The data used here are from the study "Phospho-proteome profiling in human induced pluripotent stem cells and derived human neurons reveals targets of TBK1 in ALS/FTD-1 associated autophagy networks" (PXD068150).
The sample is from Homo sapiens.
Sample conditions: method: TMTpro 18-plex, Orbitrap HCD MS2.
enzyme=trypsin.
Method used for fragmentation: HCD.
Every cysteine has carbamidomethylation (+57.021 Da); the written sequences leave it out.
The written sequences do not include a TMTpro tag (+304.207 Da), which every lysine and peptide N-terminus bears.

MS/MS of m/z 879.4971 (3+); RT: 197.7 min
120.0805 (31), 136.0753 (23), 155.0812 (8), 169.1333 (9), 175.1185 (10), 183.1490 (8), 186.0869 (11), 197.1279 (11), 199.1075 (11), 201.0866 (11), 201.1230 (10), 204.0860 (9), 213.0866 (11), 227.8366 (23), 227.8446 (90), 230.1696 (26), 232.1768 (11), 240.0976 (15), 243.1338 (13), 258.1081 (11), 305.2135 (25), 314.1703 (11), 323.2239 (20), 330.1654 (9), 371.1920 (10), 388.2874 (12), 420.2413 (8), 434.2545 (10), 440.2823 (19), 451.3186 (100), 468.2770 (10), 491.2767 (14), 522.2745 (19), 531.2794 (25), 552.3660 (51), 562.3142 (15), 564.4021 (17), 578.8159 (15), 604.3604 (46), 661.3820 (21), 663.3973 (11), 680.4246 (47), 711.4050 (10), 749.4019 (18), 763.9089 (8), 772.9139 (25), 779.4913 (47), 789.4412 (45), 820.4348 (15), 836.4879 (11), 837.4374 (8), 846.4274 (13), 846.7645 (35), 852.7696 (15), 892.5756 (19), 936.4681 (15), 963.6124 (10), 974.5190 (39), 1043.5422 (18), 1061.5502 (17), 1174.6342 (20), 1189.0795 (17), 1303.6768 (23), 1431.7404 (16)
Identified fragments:
y1 +K	451.3186
y2 +T	552.3660
y3 +Q	680.4246
y4 +V	779.4913
y5 +L	892.5756
y6 +A	963.6124
b1 +E	434.2545
b2 +G	491.2767
b3 +L	604.3604
b4 +G	661.3820
b5 +Q	789.4412
b7 +GQ	974.5190
b8 +S	1061.5502
b9 +L	1174.6342
b10 +E	1303.6768
b11 +Q	1431.7404
y3-NH3	663.3973
b8-H2O	1043.5422
internal GQ	186.0869
internal EA	201.0866
internal SL	201.1230
internal EQ-H2O	240.0976
internal LE	243.1338
internal EQ	258.1081
internal LEA	314.1703
internal SLE	330.1654
internal LEQ	371.1920
intact tag	305.2135
Proposed peptides: {"EGLGQGQSLEQLEALVQTK": "99%"}
Modified residues: only the fixed ones; Elemental formula: C102[13C]14H196N26[15N]4O38; Mass error: +0.6 ppm; Backbone bonds with an ion: 16 of 18; Order taken from the database: G6-Q7, L12-E13